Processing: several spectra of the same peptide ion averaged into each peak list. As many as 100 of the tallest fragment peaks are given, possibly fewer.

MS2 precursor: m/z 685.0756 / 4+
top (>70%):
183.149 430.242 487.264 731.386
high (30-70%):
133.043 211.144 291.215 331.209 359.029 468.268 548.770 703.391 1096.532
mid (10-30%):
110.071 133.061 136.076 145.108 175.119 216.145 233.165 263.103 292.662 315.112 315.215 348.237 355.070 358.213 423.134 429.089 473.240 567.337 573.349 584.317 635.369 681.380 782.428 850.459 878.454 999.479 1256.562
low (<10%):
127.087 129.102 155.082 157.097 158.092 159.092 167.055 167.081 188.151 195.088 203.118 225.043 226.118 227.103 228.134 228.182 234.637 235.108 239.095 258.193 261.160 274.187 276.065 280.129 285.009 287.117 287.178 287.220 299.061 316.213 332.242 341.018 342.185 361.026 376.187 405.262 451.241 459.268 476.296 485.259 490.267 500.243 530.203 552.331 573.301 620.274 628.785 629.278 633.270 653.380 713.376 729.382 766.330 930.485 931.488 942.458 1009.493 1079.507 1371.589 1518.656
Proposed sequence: [iTRAQ4plex]-AVDGPFFMPLFDC[Carbamidomethyl]PGC[Carbamidomethyl]TNVHGVR
Confidence in the match: confident, 99%
Formula: C119[13C]3H181N32[15N]O33S3 | Monoisotopic mass: 2736.2733 Da
Annotated peaks:
y1 +R	175.119
y2 +V	274.187
y3 +G	331.209
y4 +H	468.268
y4²⁺	234.637
y5 +V	567.337
y6 +N	681.380
y7 +T	782.428
y8 +C[Carbamidomethyl]	942.458
y9 +G	999.479
y9²⁺	500.243
y10 +P	1096.532
y10²⁺	548.770
y11 +C[Carbamidomethyl]	1256.562
y11²⁺	628.785
y12 +D	1371.589
y13 +F	1518.656
b1 +[iTRAQ4plex]-A	216.145
b2 +V	315.215
b3 +D	430.242
b4 +G	487.264
b5 +P	584.317
b6 +F	731.386
b7 +F	878.454
b8 +M	1009.493
y1-NH3	158.092
y4-NH3	451.241
y10-NH3	1079.507
y11-NH3²⁺	620.274
b6-H2O	713.376
a1	188.151
a2	287.220
a4	459.268
a6	703.391
a7	850.459
internal-GP-CO	127.087
internal-GV-CO	129.102
internal-GP	155.082
internal-GV	157.097
internal-PL-CO	183.149
internal-HG	195.088
internal-PL	211.144
internal-LF-CO	233.165
internal-FD-CO	235.108
internal-LF	261.160
internal-FD	263.103
internal-DC[Carbamidomethyl]	276.065
internal-C[Carbamidomethyl]PG	315.112
internal-MPL	342.185
internal-PLF	358.213
internal-LFD	376.187
internal-FDC[Carbamidomethyl]	423.134
internal-PLFD	473.240
internal-PGC[Carbamidomethyl]TN	530.203
internal-PGC[Carbamidomethyl]TNV	629.278
internal-PLFDC[Carbamidomethyl]	633.270
immonium H	110.071
immonium C(cam)	133.043
tag ion	145.108
b2+i	316.213

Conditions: Species sampled: Plasmodium falciparum. Fragmentation technique: HCD.